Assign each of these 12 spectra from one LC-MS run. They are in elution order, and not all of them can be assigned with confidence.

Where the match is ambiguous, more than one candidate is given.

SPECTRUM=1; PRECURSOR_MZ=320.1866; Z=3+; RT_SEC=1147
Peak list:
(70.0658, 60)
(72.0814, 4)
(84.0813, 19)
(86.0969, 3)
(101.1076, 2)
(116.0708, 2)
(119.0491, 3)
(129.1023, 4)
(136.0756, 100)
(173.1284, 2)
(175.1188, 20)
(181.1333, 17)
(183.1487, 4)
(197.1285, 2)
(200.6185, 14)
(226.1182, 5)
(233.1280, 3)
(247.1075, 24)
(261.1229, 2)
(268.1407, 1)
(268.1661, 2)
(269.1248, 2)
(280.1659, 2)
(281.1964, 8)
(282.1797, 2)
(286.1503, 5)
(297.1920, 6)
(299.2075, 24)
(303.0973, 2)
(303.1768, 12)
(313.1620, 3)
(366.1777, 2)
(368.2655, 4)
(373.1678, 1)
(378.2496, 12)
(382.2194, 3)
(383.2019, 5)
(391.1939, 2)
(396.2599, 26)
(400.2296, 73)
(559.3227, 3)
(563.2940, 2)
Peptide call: KAVPYPQR (prob. 0.99)
Bonds covered: 5 of 7 | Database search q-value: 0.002 | Residues the ladder does not order: K1-V3
Peak assignments:
- y1, 175.1188
- y2, 303.1768
- y3, 400.2296
- y3++, 200.6185
- y4, 563.2940
- b3, 299.2075
- b4, 396.2599
- b5, 559.3227
- b5++, 280.1659
- y2-NH3, 286.1503
- y3-H2O, 382.2194
- y3-NH3, 383.2019
- b3-H2O, 281.1964
- b3-NH3, 282.1797
- b4-H2O, 378.2496
- a1, 101.1076
- a4, 368.2655
- int. VP, 197.1285
- int. PQ, 226.1182
- int. PY-CO, 233.1280
- int. PY, 261.1229
- int. AVP, 268.1661
- P immonium, 70.0658
- V immonium, 72.0814
- K-NH3 immonium, 84.0813
- Y immonium, 136.0756

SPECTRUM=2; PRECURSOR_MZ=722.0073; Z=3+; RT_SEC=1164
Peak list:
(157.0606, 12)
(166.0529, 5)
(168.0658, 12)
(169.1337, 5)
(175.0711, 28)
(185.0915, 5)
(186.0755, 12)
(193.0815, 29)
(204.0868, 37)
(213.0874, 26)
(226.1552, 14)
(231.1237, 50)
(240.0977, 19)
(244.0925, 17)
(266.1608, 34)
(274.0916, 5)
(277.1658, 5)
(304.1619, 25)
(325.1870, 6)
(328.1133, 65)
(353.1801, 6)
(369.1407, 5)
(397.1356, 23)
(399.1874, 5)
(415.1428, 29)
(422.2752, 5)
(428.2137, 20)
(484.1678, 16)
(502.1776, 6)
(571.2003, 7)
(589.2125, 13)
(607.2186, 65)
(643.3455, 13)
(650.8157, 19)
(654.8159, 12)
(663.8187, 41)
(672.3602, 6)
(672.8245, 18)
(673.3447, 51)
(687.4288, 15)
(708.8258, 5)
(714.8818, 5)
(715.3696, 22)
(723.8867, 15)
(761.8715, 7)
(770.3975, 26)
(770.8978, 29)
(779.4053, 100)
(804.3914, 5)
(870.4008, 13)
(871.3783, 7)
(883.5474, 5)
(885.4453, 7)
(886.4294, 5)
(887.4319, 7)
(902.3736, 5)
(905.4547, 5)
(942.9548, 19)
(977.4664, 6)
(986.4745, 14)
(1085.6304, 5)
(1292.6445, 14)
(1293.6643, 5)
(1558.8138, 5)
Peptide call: KHPKPVPVSN(deam)AEGSQPDDSSS (prob. 0.70); KHPKPVPVSNAEGSQ(deam)PDDSSS (prob. 0.20)
Peak assignments for the first candidate:
- y2, 193.0815
- y6, 607.2186
- b2, 266.1608
- b6, 687.4288
- b8, 883.5474
- b12++, 643.3455
- b14++, 715.3696
- b15++, 779.4053
- b17++, 885.4453
- b18++, 942.9548
- b19++, 986.4745
- y2-H2O, 175.0711
- y6-H2O, 589.2125
- b15-H2O++, 770.3975
- b15-NH3++, 770.8978
- b19-H2O++, 977.4664
- int. PDD, 328.1133
- int. PVSN(deam), 399.1874
- int. PDDS, 415.1428
- int. PKPV, 422.2752
- int. PDDSS, 502.1776

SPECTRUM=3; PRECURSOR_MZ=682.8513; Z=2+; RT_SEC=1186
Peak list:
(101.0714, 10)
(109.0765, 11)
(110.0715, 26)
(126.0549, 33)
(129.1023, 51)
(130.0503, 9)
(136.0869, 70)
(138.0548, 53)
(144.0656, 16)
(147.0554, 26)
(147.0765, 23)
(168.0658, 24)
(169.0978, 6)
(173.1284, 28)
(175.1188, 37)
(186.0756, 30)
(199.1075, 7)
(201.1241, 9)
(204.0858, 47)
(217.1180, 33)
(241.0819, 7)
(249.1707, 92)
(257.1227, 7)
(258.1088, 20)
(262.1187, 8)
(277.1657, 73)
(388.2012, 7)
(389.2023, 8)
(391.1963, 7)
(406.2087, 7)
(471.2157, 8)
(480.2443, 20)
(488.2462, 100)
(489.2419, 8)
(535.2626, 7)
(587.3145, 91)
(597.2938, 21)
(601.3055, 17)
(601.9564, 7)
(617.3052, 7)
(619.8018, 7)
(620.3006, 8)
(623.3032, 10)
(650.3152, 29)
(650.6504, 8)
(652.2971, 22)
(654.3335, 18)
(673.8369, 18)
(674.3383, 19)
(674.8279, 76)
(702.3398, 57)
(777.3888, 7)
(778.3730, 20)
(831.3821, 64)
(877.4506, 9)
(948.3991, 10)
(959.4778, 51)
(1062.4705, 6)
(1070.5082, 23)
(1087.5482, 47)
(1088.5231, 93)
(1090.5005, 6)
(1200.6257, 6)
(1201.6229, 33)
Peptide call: YIQKEDVPSER via the M+1 peak (prob. 0.95)
Bonds covered: 9 of 10 | Residues the ladder does not order: S9-E10
Peak assignments:
- y1, 175.1188
- y3, 391.1963
- y4, 488.2462
- y5, 587.3145
- y6, 702.3398
- y7, 831.3821
- y8, 959.4778
- y8++, 480.2443
- y9, 1087.5482
- y10, 1200.6257
- b6, 777.3888
- y4-NH3, 471.2157
- y9-NH3, 1070.5082
- y9-H2O++, 535.2626
- precursor-NH3++, 673.8369
- Q immonium, 101.0714
- precursor-NH3++ isotope, 674.3383
- y10 isotope, 1201.6229

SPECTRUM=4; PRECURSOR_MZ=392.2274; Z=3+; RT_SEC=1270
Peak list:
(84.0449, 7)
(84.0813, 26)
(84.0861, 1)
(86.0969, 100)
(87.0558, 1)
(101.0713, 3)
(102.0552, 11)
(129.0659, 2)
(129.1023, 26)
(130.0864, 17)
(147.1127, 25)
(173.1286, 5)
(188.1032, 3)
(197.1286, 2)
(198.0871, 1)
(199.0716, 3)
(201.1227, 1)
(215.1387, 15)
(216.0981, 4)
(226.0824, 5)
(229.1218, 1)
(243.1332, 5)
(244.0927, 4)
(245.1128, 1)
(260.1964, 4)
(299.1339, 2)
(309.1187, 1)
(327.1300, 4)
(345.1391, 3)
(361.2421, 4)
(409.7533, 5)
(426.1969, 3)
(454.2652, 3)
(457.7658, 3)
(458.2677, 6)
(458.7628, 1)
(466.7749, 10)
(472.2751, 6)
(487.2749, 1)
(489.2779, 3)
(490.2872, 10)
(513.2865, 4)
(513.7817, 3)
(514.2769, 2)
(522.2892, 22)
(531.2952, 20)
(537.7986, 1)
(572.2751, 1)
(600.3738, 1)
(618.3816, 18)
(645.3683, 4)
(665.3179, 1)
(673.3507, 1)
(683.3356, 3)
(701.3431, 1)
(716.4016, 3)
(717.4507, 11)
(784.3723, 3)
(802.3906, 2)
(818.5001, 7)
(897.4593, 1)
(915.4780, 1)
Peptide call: LENTVKETIK (prob. 0.99)
Bonds covered: 9 of 9 | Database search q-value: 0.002 | Residues the ladder does not order: none
Peak assignments:
- y1, 147.1127
- y2, 260.1964
- y3, 361.2421
- y4, 490.2872
- y5, 618.3816
- y6, 717.4507
- y7, 818.5001
- y7++, 409.7533
- y8++, 466.7749
- y9++, 531.2952
- b2, 243.1332
- b8, 915.4780
- y1-H2O, 129.1023
- y1-NH3, 130.0864
- y4-H2O, 472.2751
- y5-H2O, 600.3738
- y8-H2O++, 457.7658
- y9-H2O++, 522.2892
- b8-H2O, 897.4593
- a2, 215.1387
- int. TV-CO, 173.1286
- int. NT-CO, 188.1032
- int. NT-H2O, 198.0871
- int. TV, 201.1227
- int. NT, 216.0981
- int. EN-H2O, 226.0824
- int. EN, 244.0927
- int. ENT-H2O, 327.1300
- int. ENT, 345.1391
- E-H2O immonium, 84.0449
- K-NH3 immonium, 84.0813
- L/I immonium, 86.0969
- N immonium, 87.0558
- E immonium, 102.0552

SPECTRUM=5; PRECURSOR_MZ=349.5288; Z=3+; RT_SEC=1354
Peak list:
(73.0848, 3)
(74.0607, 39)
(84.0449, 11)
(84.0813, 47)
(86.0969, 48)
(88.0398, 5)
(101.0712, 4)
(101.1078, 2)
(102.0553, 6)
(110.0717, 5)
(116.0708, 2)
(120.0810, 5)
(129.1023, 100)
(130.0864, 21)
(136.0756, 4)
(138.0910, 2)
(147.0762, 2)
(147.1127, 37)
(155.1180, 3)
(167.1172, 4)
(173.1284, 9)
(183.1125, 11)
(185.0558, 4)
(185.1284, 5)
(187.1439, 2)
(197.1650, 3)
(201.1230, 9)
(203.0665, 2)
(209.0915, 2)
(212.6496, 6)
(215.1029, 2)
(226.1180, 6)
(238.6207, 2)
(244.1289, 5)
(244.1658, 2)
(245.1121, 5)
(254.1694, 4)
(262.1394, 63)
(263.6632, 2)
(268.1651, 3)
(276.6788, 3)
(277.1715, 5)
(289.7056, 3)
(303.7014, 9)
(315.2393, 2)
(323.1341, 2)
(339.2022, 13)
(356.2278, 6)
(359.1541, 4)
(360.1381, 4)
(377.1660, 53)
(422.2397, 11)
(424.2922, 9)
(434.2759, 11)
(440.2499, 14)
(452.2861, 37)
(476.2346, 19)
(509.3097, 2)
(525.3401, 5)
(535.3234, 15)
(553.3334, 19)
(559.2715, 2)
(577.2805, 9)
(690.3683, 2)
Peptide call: EVKITVDDK (prob. 0.99)
Bonds covered: 6 of 8 | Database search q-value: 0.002 | Residues the ladder does not order: E1-K3
Peak assignments:
- y1, 147.1127
- y1++, 74.0607
- y2, 262.1394
- y3, 377.1660
- y4, 476.2346
- y4++, 238.6207
- y5, 577.2805
- y6, 690.3683
- y1-H2O, 129.1023
- y1-NH3, 130.0864
- y2-H2O, 244.1289
- y2-NH3, 245.1121
- y3-H2O, 359.1541
- y3-NH3, 360.1381
- y5-H2O, 559.2715
- b3-H2O, 339.2022
- b4-H2O, 452.2861
- b5-H2O, 553.3334
- b5-H2O++, 277.1715
- a1, 102.0553
- a2, 201.1230
- int. VD, 215.1029
- E-H2O immonium, 84.0449
- K-NH3 immonium, 84.0813
- L/I immonium, 86.0969
- D immonium, 88.0398
- K immonium, 101.1078

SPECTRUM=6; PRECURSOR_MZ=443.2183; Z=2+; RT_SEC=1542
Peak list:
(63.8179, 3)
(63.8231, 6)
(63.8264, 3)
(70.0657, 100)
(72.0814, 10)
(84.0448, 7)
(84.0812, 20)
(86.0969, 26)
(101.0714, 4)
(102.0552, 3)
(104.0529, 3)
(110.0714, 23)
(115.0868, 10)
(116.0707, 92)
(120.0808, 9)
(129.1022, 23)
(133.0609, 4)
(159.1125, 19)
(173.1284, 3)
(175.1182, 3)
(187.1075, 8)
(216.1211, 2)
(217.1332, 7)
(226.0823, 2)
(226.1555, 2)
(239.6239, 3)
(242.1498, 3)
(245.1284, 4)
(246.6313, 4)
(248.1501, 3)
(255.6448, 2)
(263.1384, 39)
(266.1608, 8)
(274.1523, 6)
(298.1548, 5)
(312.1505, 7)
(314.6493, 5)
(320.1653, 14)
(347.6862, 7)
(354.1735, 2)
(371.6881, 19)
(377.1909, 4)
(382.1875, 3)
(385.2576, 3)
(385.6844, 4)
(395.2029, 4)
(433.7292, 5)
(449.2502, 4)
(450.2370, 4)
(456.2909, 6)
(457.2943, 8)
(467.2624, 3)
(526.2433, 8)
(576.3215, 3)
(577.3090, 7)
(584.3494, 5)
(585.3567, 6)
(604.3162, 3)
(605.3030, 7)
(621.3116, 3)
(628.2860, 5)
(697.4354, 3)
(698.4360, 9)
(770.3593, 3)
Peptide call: HKEMPFP (prob. 0.90)
Bonds covered: 5 of 6 | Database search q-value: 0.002 | Residues the ladder does not order: H1-K2
Peak assignments:
- y1, 116.0707
- y2, 263.1384
- b2, 266.1608
- b3, 395.2029
- b4, 526.2433
- b5++, 312.1505
- b6, 770.3593
- b6++, 385.6844
- y2-H2O, 245.1284
- b2-H2O, 248.1501
- b3-H2O, 377.1909
- P immonium, 70.0657
- E-H2O immonium, 84.0448
- K-NH3 immonium, 84.0812
- E immonium, 102.0552
- M immonium, 104.0529
- H immonium, 110.0714
- F immonium, 120.0808

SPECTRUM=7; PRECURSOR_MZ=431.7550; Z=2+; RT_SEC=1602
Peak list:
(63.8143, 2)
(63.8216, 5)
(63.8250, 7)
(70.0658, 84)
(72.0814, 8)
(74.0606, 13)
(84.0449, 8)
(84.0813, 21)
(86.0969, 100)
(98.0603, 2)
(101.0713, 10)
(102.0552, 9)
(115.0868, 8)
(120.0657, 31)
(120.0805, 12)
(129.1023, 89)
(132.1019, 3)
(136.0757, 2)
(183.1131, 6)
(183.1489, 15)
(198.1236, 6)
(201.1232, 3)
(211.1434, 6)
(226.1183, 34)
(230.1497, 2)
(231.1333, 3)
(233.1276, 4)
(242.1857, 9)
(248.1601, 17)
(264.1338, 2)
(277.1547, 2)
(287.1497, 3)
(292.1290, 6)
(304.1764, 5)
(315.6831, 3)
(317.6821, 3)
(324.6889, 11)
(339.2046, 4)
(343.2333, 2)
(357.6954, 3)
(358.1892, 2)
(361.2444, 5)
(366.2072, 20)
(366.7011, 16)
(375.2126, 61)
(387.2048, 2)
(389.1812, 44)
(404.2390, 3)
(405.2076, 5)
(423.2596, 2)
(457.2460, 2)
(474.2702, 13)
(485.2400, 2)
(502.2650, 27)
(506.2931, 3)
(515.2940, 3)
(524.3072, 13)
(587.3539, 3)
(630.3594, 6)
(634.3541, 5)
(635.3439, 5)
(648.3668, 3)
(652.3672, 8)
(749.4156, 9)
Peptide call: QYLPLTK (prob. 0.45)
Peak assignments:
- y2, 248.1601
- y3, 361.2444
- b2, 292.1290
- b4, 502.2650
- y1-H2O, 129.1023
- y2-H2O, 230.1497
- y2-NH3, 231.1333
- y3-H2O, 343.2333
- b3-H2O, 387.2048
- b4-NH3, 485.2400
- a1, 101.0713
- a2, 264.1338
- a4, 474.2702
- P immonium, 70.0658
- T immonium, 74.0606
- Q-NH3 immonium, 84.0449
- K-NH3 immonium, 84.0813
- L/I immonium, 86.0969
- Y immonium, 136.0757

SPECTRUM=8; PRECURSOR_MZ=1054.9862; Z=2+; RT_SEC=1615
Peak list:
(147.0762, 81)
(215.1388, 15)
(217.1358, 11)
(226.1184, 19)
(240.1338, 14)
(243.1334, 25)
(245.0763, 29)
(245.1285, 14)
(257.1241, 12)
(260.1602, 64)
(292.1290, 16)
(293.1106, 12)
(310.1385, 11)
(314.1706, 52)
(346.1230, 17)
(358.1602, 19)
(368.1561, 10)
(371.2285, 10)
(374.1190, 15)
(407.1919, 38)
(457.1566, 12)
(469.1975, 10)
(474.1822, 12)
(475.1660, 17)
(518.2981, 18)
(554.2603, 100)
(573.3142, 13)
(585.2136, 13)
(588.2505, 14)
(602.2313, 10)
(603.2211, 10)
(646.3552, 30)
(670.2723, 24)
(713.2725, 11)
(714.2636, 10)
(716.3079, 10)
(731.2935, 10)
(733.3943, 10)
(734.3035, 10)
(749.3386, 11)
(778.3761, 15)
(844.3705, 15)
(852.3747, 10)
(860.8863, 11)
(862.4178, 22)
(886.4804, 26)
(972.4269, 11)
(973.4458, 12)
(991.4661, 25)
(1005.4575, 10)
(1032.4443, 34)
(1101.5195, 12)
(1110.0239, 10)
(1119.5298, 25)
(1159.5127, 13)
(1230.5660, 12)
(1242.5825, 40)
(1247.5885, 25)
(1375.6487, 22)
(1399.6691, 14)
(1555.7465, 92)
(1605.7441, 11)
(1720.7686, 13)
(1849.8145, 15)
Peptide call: IEKFQSEEQQQTEDELQ (prob. 0.99)
Bonds covered: 13 of 16 | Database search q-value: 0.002 | Residues the ladder does not order: I1-E2, T12-E13
Peak assignments:
- y1, 147.0762
- y2, 260.1602
- b2, 243.1334
- b3, 371.2285
- b4, 518.2981
- b5, 646.3552
- b6, 733.3943
- b8, 991.4661
- b9, 1119.5298
- b10, 1247.5885
- b11, 1375.6487
- b13, 1605.7441
- b14, 1720.7686
- b14++, 860.8863
- b15, 1849.8145
- y6-H2O, 716.3079
- y7-H2O, 844.3705
- y8-H2O, 972.4269
- b9-H2O, 1101.5195
- b10-NH3, 1230.5660
- b14-NH3++, 852.3747
- a2, 215.1388
- int. SEE, 346.1230
- int. DEL, 358.1602
- int. EDE, 374.1190
- int. QSEE, 474.1822
- int. TEDE, 475.1660

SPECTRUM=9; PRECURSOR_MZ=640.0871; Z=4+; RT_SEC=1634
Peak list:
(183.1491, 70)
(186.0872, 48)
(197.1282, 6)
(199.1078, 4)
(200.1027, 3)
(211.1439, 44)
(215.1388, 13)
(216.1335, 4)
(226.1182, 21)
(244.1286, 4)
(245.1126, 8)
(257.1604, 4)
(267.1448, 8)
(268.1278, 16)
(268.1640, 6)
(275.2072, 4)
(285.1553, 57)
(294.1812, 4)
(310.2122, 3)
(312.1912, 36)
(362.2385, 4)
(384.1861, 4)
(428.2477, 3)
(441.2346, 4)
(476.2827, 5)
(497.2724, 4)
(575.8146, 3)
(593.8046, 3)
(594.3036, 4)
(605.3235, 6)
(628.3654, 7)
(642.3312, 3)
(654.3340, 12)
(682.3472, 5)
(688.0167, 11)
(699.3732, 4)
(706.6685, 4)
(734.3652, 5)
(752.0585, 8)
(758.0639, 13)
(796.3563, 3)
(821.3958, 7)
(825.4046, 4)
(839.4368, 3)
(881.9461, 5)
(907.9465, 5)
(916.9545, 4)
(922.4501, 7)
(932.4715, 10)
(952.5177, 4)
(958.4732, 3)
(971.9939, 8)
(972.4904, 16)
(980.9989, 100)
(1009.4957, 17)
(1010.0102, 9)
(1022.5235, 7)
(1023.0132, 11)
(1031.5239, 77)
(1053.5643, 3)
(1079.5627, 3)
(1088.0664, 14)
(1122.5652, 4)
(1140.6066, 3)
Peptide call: NAVPITPTLNREQLSTSEENSKK via the M+1 peak (prob. 0.99)
Bonds covered: 16 of 22 | Residues the ladder does not order: N1-A2, N10-Q13, L14-S15
Peak assignments:
- y2, 275.2072
- y3, 362.2385
- y4, 476.2827
- y5, 605.3235
- y6, 734.3652
- y7, 821.3958
- y8, 922.4501
- y10, 1122.5652
- y14++, 825.4046
- y15++, 881.9461
- y16++, 932.4715
- y17++, 980.9989
- y17+++, 654.3340
- y18++, 1031.5239
- y18+++, 688.0167
- y19++, 1088.0664
- y20+++, 758.0639
- b2, 186.0872
- b3, 285.1553
- y17-H2O++, 971.9939
- y17-NH3++, 972.4904
- y18-H2O++, 1022.5235
- y18-NH3++, 1023.0132
- y19-NH3++, 1079.5627
- b3-H2O, 267.1448
- b3-NH3, 268.1278
- a3, 257.1604
- int. PI-CO, 183.1491
- int. VP, 197.1282
- int. TP, 199.1078
- int. PI, 211.1439
- int. IT, 215.1388
- int. SK, 216.1335
- int. AVP, 268.1640
- int. PIT-H2O, 294.1812
- int. VPI, 310.2122
- int. PIT, 312.1912

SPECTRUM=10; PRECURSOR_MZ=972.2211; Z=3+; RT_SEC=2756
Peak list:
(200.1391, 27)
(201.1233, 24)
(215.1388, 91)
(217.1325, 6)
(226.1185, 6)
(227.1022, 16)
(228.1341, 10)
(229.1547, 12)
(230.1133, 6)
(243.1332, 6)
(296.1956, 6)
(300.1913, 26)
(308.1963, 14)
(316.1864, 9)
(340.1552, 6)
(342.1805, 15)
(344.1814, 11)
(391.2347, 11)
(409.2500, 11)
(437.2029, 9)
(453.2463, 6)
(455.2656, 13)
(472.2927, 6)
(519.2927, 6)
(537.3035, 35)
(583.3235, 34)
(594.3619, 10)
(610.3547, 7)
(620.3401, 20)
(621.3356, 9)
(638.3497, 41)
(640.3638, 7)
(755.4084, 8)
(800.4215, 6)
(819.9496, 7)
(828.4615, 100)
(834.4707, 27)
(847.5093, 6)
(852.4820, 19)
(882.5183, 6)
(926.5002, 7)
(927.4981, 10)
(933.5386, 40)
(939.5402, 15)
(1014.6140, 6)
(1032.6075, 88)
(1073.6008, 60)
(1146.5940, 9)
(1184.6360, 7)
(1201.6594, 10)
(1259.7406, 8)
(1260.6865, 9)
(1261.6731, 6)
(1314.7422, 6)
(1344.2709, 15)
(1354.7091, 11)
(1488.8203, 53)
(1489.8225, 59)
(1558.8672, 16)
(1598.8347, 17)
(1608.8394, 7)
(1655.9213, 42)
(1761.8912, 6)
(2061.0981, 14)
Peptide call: NIPPLTQTPVVVPPFLQPEVMGVSKVK (prob. 0.90)
Bonds covered: 7 of 26 | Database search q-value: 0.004 | Residues the ladder does not order: N1-I2, P3-V12, P14-F15, P18-E19, V20-K27
Peak assignments:
- y8, 847.5093
- y10, 1073.6008
- y10++, 537.3035
- y11, 1201.6594
- y12, 1314.7422
- y14, 1558.8672
- y15, 1655.9213
- y15++, 828.4615
- y25++, 1344.2709
- b2, 228.1341
- b12, 1259.7406
- y2-NH3, 229.1547
- y11-NH3, 1184.6360
- y15-NH3++, 819.9496
- a2, 200.1391
- int. PVV, 296.1956
- int. IPP, 308.1963
- int. PPF, 342.1805
- int. PPFL, 455.2656
- int. PPFLQ, 583.3235
- int. PPLTQT, 638.3497

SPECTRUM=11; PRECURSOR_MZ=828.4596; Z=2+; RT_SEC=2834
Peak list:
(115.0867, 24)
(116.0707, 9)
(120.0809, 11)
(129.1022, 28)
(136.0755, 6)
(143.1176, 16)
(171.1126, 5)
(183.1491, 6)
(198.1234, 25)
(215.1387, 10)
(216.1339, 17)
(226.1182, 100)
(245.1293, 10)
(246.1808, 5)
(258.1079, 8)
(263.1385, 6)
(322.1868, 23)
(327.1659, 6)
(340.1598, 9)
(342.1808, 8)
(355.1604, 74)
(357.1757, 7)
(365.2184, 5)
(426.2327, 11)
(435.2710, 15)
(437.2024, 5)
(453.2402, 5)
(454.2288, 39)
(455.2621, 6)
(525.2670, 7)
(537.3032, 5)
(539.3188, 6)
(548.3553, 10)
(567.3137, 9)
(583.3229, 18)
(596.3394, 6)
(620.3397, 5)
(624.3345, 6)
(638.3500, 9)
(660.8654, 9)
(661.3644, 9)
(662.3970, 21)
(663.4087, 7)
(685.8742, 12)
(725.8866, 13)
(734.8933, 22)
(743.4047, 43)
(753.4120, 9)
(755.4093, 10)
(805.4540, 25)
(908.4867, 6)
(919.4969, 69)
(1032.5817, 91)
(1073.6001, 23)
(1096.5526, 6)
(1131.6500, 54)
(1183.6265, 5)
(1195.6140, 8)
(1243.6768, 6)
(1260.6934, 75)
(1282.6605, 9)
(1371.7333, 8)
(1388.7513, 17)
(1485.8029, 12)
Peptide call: PPFLQPEVMGVSKVK (prob. 0.85)
Bonds covered: 8 of 14 | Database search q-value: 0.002 | Residues the ladder does not order: P1-F3, P6-V8, M9-G10, S12-K13
Peak assignments:
- y2, 246.1808
- y10, 1073.6001
- y10++, 537.3032
- b3, 342.1808
- b4, 455.2621
- b5, 583.3229
- b8, 908.4867
- b10, 1096.5526
- b11, 1195.6140
- b14++, 755.4093
- y1-H2O, 129.1022
- F immonium, 120.0809

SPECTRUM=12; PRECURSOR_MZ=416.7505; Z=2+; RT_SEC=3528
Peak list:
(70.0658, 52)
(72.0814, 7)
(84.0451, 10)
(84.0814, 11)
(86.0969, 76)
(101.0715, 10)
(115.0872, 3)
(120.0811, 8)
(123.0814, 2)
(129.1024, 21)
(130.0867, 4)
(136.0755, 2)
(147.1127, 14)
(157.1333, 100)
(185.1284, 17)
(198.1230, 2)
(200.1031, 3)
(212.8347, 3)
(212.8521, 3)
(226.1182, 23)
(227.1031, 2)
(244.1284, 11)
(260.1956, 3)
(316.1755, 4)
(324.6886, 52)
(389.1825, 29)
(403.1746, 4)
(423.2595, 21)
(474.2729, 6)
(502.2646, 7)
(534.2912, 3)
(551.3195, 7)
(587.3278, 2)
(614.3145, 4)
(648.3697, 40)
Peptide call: ALPQYLK (prob. 0.99)
Bonds covered: 5 of 6 | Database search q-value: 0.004 | Residues the ladder does not order: A1-L2
Peak assignments:
- y1, 147.1127
- y2, 260.1956
- y3, 423.2595
- y4, 551.3195
- y5, 648.3697
- y5++, 324.6886
- b2, 185.1284
- y1-H2O, 129.1024
- y1-NH3, 130.0867
- y4-NH3, 534.2912
- y5-NH3++, 316.1755
- a2, 157.1333
- int. PQ-CO, 198.1230
- int. PQ, 226.1182
- int. PQY, 389.1825
- int. LPQY, 502.2646
- P immonium, 70.0658
- Q-NH3 immonium, 84.0451
- K-NH3 immonium, 84.0814
- L/I immonium, 86.0969
- Q immonium, 101.0715
- Y immonium, 136.0755

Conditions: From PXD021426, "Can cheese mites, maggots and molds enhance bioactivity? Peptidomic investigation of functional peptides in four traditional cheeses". The study's record names Bos taurus and Ovis aries. Sample details: material: cheese; extract: water extract, Folch upper phase, C18 SPE peptides. Protease: trypsin. Which instrument? Q Exactive.